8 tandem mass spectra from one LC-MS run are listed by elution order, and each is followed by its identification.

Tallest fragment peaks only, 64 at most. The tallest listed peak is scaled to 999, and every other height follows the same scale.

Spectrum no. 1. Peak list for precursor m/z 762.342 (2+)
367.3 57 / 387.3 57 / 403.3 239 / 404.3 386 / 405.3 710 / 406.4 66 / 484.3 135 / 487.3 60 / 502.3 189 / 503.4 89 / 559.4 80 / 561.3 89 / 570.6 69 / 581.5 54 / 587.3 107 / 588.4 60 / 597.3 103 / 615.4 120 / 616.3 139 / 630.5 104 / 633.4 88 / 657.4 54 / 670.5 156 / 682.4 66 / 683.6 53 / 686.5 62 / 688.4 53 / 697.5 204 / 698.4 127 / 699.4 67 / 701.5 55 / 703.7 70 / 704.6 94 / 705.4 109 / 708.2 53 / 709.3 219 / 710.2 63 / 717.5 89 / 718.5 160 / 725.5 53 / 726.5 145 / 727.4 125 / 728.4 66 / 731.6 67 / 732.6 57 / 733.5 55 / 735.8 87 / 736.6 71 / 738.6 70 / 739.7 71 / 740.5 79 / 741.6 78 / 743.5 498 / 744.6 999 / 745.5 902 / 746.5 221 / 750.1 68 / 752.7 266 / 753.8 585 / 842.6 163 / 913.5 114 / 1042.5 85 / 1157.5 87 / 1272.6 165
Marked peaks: {"y6": 670.5, "y8": 842.6, "y9": 913.5, "y10": 1042.5, "y11": 1157.5, "y12": 1272.6, "y13²⁺": 705.4, "b3": 367.3, "b6": 682.4, "precursor-H2O²⁺": 753.8}
Suggested sequence: NHDDEATAGTHLSR
How sure: high, 90%
Share of listed intensity explained: 16%

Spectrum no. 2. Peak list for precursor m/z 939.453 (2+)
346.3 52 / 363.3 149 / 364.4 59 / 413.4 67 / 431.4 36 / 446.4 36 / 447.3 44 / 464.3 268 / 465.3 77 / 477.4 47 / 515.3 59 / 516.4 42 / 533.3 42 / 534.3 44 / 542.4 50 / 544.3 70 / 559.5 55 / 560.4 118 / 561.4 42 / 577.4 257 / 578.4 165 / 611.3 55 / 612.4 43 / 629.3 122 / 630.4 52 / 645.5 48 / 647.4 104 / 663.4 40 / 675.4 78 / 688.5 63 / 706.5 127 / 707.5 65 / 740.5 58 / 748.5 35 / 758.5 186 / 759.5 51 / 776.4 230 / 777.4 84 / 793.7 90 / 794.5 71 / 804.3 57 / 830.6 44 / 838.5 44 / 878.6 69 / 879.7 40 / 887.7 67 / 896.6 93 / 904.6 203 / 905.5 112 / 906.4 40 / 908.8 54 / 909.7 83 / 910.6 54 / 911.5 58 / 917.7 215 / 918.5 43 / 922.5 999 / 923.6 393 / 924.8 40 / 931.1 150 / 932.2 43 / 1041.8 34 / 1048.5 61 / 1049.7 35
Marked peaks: {"y5": 577.4, "y10": 1048.5, "b4": 515.3, "y5-NH3": 560.4, "y5-NH3 isotope": 561.4, "y10 isotope": 1049.7}
Suggested sequence: TRQEWESAGQQAPHPR
How sure: high, 90%
Share of listed intensity explained: 9% | Protein's organism: Mus musculus

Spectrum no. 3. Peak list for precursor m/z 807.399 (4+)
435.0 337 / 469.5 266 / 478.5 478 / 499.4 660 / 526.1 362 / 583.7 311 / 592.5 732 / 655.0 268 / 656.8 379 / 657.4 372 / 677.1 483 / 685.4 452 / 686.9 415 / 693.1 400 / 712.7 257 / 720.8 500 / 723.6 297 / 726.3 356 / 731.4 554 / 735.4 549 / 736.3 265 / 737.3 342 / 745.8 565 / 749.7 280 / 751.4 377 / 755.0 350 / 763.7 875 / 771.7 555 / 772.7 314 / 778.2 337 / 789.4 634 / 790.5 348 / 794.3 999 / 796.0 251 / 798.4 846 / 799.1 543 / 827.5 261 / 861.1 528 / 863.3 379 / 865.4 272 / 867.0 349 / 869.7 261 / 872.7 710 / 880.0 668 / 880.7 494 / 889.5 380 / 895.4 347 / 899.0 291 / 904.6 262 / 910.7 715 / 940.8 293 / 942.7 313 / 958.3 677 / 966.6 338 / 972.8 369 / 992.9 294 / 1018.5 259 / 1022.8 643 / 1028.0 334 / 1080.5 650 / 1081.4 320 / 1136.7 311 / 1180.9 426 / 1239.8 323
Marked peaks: {"y5": 499.4, "y17²⁺": 880.0, "y19²⁺": 958.3, "y20²⁺": 1022.8, "y22²⁺": 1136.7, "b6": 731.4, "b11²⁺": 656.8, "b12²⁺": 685.4, "b16²⁺": 869.7, "b18³⁺": 655.0, "b23²⁺": 1239.8, "b8-H2O²⁺": 469.5, "y29-H2O³⁺ or y29-NH3³⁺": 1018.5}
Suggested sequence: RPFTNDHSLDEGVGLVHSNTATEHIPSPAK
How sure: very high, 99%
Share of listed intensity explained: 21% | Protein's organism: Mus musculus

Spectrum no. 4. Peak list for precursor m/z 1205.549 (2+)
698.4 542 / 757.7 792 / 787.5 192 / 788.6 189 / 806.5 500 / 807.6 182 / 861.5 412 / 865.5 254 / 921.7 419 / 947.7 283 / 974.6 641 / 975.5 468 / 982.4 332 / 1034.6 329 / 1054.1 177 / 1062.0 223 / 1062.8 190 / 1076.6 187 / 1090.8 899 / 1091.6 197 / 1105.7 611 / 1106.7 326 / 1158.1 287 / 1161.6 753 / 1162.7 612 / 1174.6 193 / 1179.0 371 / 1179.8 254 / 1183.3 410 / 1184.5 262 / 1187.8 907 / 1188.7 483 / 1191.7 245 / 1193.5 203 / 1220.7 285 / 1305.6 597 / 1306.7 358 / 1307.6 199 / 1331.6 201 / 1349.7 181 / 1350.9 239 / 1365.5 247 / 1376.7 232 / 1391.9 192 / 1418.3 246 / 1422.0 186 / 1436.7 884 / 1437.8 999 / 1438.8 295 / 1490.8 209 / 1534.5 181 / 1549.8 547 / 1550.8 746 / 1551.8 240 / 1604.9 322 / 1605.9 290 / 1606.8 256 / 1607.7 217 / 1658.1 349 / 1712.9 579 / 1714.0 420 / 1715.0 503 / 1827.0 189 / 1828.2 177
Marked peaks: {"y7": 806.5, "y8": 921.7, "y9": 1034.6, "y10": 1105.7, "y11": 1220.7, "y12": 1349.7, "y13": 1436.7, "y14": 1549.8, "y15": 1712.9, "y17²⁺": 982.4, "y19²⁺": 1090.8, "b6": 698.4, "b7": 861.5, "b8": 974.6, "b11": 1305.6, "b12": 1376.7, "b14": 1604.9, "b16²⁺": 947.7, "y12-H2O": 1331.6, "y7 isotope": 807.6, "b8 isotope": 975.5, "y10 isotope": 1106.7, "b11 isotope": 1306.7, "b14 isotope": 1605.9, "y15 isotope": 1714.0}
Suggested sequence: TEGC[Carbamidomethyl]HLYLSEDALDC[Carbamidomethyl]EIVSAK
How sure: very high, 99%
Share of listed intensity explained: 45% | Protein's organism: Mus musculus

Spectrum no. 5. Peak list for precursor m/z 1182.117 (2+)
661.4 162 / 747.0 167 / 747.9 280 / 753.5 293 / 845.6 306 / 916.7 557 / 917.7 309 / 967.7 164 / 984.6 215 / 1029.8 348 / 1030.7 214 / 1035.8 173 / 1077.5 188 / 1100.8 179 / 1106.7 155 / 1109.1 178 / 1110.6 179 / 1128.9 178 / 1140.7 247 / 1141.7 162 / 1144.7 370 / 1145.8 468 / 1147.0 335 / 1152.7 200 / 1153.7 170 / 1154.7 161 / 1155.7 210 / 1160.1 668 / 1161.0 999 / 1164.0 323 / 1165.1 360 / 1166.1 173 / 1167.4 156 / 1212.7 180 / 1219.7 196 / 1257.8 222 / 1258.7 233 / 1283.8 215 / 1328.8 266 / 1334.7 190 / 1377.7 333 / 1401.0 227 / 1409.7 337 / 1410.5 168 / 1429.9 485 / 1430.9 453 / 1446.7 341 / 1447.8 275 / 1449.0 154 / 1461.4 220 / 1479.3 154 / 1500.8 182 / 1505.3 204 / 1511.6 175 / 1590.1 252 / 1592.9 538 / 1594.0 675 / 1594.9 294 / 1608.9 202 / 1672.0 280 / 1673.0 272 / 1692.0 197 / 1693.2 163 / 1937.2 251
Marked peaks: {"y8": 845.6, "y9": 916.7, "y10": 1029.8, "y11": 1144.7, "y12": 1257.8, "y13": 1328.8, "y14": 1429.9, "y15": 1592.9, "y16": 1692.0, "y19": 1937.2, "b12": 1106.7, "b13": 1219.7, "b14": 1334.7, "b9-H2O": 753.5, "b16-H2O": 1500.8, "y9 isotope": 917.7, "y10 isotope": 1030.7, "y14 isotope": 1430.9}
Suggested sequence: IGQGASGTVYTALDIATGQEVAIK
How sure: high, 90%
Share of listed intensity explained: 31% | Protein's organism: Mus musculus

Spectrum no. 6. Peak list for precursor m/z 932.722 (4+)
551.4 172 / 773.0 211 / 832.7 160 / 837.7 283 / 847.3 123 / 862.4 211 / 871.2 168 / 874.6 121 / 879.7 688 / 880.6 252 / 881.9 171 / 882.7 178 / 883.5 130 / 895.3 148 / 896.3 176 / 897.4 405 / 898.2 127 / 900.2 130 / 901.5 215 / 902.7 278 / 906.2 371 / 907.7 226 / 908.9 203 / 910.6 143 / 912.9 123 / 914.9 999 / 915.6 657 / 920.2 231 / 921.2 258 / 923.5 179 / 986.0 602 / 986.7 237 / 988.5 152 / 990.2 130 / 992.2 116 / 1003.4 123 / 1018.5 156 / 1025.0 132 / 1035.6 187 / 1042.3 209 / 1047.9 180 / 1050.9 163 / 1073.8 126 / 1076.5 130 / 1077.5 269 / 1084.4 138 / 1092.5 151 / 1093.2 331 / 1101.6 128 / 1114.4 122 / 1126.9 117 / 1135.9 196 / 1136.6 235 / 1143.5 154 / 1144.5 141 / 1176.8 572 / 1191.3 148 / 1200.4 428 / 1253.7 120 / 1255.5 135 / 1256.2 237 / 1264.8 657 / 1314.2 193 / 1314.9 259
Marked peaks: {"y18²⁺": 1035.6, "y19²⁺": 1092.5, "y21²⁺": 1200.4, "y22²⁺": 1264.8, "y23²⁺": 1314.2, "b9": 988.5, "b10": 1101.6, "b16²⁺": 879.7, "y8-NH3": 901.5}
Suggested sequence: LQSQMSGQQLVEQSNVVLSTLWESHVTQSQVEK
How sure: high, 90%
Share of listed intensity explained: 19% | Protein's organism: Mus musculus

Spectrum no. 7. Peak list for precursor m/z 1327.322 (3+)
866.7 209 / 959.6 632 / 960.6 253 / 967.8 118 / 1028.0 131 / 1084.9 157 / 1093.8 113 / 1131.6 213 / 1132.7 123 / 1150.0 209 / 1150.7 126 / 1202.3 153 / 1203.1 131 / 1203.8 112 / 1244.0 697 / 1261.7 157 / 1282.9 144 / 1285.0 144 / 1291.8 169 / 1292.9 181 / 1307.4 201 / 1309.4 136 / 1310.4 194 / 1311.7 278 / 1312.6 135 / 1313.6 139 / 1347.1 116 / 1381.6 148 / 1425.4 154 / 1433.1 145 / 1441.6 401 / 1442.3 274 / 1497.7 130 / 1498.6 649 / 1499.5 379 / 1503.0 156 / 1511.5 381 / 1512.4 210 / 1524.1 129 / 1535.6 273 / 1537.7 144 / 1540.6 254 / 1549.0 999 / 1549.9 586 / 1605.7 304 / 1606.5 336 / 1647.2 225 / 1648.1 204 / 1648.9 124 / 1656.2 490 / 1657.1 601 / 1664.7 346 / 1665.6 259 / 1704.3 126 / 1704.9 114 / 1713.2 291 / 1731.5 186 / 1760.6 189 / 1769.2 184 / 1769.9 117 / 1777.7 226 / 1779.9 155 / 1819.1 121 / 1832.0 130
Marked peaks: {"y9": 959.6, "y11": 1131.6, "y14": 1535.6, "y15": 1664.7, "y16": 1777.7, "y26²⁺": 1441.6, "y27²⁺": 1498.6, "y28²⁺": 1549.0, "y29²⁺": 1605.7, "y30²⁺": 1656.2, "y32²⁺": 1769.2, "b25²⁺": 1425.4, "b27²⁺": 1511.5, "y9 isotope": 960.6, "y11 isotope": 1132.7, "y15 isotope": 1665.6}
Suggested sequence: ESQVLLTLTNPVENLTHVTLLEC[Carbamidomethyl]DEGDPDNINSTAK
How sure: high, 90%
Share of listed intensity explained: 38% | Protein's organism: Mus musculus

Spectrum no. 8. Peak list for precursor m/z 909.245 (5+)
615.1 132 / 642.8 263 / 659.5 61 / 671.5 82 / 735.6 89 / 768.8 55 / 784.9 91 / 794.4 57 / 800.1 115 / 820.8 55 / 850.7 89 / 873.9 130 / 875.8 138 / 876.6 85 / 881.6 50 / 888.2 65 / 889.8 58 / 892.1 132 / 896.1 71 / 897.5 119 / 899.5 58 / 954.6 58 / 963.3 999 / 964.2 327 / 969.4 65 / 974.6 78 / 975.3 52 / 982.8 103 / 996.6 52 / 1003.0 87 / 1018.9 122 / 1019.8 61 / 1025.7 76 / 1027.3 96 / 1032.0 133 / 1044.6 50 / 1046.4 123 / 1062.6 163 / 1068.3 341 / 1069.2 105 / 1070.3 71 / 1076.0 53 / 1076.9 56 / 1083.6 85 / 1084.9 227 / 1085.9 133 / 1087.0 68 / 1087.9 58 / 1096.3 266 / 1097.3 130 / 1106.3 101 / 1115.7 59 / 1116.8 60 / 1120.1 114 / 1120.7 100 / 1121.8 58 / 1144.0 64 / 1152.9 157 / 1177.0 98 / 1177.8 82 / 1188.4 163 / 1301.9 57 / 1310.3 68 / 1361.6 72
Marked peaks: {"y14²⁺": 850.7, "y16²⁺": 963.3, "y17²⁺": 1027.3, "y18²⁺": 1084.9, "y19²⁺": 1120.1, "y20²⁺": 1177.0, "y26³⁺": 1068.3, "b10²⁺": 615.1, "b11²⁺": 671.5, "b12²⁺": 735.6, "b13²⁺": 800.1, "b14²⁺": 881.6, "b17²⁺": 1096.3, "b18²⁺": 1152.9, "b19²⁺": 1188.4, "y9-H2O": 1083.6, "b8-NH3": 969.4}
Suggested sequence: VIDFHYPNELLQEYNWELADQPQNLEEILTHC[Carbamidomethyl]QTTLK
How sure: high, 90%
Share of listed intensity explained: 42% | Protein's organism: Mus musculus

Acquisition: The sample originates from Mus musculus. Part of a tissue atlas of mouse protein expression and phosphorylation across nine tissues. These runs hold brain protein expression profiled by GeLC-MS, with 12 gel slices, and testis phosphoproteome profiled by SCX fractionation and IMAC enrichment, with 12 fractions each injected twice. Conditions of this sample: run type: fraction series; material: brain; extract: whole proteome, in-gel tryptic digest; fraction: 7. Protease for the digest: trypsin. Mass spectrometer LTQ Orbitrap, fragmentation CID. Fragment masses are of low resolution, good to about 0.5 m/z.